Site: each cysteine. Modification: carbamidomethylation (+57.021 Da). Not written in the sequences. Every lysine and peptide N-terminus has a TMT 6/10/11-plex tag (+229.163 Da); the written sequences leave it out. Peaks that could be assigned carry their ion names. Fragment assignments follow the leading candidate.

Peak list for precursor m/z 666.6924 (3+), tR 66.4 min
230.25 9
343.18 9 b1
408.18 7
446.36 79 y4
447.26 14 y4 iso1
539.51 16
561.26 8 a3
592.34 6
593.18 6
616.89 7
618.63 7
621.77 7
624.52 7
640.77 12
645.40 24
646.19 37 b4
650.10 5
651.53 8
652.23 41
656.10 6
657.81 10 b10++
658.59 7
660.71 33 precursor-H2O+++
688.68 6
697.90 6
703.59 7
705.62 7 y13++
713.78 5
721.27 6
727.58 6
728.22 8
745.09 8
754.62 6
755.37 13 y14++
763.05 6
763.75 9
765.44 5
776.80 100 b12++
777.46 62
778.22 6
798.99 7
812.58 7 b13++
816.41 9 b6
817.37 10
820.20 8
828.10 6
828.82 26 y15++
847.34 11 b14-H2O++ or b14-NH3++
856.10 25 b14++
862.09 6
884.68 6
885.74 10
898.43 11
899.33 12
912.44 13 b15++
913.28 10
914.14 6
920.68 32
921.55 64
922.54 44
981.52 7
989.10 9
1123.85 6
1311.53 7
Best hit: IFVGGLPYHTTDASLR + a sodium ion in place of a proton (+21.982 Da) (site open) - 90%
Neutral mass: 1997.055 Da

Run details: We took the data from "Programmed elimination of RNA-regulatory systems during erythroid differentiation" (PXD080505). Organisms in this study: Homo sapiens and Mus musculus. Experimental condition: material: sorted blood reticulocytes; method: TMT multiplexed, SPS-MS3 with FAIMS; fraction: BPRP fraction 06. Protease: trypsin. MS/MS fragmentation: CID. MS2 resolution: low (0.5 m/z tolerance).